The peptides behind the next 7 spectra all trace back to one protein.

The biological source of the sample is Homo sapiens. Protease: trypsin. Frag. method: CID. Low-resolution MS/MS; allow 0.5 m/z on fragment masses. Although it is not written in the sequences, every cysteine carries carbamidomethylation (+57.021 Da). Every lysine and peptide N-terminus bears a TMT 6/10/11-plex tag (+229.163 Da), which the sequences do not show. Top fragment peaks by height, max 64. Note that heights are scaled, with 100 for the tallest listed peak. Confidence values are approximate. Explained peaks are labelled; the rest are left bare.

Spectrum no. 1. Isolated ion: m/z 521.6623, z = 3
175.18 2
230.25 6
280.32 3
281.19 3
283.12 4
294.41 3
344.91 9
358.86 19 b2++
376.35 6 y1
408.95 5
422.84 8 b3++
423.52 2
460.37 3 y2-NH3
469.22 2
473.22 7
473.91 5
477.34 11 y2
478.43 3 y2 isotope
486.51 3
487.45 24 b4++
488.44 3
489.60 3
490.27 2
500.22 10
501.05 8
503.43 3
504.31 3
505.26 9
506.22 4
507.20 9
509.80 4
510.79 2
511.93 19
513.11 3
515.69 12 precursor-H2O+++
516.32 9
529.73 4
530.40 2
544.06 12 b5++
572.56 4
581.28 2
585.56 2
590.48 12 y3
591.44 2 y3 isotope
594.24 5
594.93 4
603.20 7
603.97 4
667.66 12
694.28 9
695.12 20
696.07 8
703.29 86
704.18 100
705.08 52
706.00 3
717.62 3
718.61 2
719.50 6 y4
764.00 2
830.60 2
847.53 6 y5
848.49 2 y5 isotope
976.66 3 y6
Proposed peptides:
#1 KEQELTK: 0.98

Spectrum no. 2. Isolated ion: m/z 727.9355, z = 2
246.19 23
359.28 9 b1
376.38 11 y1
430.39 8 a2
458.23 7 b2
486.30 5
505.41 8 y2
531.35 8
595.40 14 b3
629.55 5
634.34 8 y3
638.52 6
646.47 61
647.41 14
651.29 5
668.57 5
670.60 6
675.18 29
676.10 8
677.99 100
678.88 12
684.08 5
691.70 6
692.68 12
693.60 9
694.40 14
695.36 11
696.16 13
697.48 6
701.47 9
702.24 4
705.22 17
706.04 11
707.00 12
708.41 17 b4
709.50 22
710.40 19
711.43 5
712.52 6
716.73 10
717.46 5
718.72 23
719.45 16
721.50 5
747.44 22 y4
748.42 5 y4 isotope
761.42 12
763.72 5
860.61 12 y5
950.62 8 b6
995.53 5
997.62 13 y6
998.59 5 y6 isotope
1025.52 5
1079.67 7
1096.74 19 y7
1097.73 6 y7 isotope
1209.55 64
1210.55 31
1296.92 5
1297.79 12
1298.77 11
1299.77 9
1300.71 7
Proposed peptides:
#1 EVHILEEK: 0.99

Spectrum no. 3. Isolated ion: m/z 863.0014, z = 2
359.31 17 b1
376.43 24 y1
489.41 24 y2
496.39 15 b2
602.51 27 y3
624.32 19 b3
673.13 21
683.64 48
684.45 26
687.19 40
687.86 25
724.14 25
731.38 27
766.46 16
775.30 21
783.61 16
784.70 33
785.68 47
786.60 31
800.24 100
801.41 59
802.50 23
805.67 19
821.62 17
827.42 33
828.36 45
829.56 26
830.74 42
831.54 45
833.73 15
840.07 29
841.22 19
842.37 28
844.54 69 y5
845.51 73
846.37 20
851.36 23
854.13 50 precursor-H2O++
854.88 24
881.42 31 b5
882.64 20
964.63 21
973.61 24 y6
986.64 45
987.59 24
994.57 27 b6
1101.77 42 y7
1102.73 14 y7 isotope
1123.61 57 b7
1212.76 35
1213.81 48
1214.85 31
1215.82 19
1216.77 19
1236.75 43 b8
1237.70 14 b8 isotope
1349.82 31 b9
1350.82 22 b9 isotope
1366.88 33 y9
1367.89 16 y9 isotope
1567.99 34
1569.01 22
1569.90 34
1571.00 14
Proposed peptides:
#1 EHQQELEILK: 0.99

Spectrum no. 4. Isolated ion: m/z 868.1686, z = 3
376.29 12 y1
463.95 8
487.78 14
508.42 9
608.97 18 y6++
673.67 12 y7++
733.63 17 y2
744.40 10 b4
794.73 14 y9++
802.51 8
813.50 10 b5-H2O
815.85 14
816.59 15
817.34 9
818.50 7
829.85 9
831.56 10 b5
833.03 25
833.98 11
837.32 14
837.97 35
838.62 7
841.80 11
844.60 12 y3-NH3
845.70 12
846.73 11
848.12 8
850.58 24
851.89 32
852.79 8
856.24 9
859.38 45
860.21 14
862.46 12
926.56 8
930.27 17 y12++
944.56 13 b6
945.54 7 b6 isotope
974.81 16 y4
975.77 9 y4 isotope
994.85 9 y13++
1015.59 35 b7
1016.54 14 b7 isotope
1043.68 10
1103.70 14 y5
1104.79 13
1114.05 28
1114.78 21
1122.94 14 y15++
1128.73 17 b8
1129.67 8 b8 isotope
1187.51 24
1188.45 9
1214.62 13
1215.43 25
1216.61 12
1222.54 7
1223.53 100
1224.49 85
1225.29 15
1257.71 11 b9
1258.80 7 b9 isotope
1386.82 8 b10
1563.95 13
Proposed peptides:
#1 EQQESLALEELELQKK: 0.99

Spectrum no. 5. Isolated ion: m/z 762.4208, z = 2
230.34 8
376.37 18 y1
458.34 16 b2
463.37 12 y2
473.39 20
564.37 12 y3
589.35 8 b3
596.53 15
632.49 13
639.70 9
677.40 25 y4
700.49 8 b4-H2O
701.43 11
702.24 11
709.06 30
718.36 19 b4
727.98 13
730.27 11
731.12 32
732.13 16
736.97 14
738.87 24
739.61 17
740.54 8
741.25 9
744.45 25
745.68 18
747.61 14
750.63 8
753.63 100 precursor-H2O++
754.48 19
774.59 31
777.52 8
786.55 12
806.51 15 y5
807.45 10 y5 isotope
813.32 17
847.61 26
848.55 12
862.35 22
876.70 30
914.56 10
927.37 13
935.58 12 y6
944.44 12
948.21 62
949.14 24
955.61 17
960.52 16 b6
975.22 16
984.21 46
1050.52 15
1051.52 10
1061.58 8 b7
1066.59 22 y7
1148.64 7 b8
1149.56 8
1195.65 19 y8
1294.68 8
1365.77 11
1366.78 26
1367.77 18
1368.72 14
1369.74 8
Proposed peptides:
#1 VEMEELTSK: 0.99

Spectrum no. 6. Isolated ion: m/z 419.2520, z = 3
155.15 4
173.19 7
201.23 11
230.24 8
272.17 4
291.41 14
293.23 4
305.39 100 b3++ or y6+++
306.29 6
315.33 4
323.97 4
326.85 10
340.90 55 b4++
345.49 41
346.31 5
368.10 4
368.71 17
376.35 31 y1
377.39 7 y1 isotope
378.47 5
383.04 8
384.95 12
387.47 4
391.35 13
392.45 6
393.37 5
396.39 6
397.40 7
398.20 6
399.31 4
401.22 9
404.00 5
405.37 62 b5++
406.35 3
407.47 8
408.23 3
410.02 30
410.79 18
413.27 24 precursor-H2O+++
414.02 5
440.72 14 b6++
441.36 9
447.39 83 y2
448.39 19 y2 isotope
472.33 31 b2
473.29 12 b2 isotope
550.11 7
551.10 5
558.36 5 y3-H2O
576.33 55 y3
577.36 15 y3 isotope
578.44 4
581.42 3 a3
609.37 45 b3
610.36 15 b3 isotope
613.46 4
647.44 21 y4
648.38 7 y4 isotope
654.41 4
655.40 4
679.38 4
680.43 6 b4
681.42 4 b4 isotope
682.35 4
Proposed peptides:
#1 LEHAEAK: 0.95

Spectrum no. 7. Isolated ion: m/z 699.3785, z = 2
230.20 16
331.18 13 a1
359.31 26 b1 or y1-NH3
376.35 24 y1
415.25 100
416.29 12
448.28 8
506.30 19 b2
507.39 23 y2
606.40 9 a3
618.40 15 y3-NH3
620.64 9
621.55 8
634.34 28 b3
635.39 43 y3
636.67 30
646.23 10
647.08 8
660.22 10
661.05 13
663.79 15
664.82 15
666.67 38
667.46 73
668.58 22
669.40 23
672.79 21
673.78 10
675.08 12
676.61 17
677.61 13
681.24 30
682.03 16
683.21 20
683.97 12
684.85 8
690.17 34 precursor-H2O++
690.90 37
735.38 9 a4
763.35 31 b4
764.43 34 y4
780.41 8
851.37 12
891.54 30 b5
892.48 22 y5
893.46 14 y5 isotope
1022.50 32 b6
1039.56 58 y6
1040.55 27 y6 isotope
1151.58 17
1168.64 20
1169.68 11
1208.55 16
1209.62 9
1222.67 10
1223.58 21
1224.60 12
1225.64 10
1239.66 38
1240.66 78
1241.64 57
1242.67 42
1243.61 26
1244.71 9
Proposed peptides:
#1 EFQEQMK: 0.99

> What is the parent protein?
Golgin subfamily A member 4 (GOLGA4, Q13439).